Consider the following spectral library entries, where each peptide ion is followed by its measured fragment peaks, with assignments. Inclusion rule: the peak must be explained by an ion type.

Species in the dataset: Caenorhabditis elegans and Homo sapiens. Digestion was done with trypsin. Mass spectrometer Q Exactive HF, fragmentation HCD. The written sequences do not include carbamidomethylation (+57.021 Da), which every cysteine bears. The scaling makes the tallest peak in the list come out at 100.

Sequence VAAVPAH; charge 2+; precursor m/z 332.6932
70.066 = 27 <imm. P>
72.081 = 100 <imm. V>
110.072 = 17 <imm. H>
143.118 = 38 <a2>
156.077 = 62 <y1>
171.113 = 23 <b2>
227.115 = 11 <y2>
242.150 = 7 <b3>
306.156 = 5 <y3-H2O>
324.167 = 53 <y3>
Assignment confidence: 90%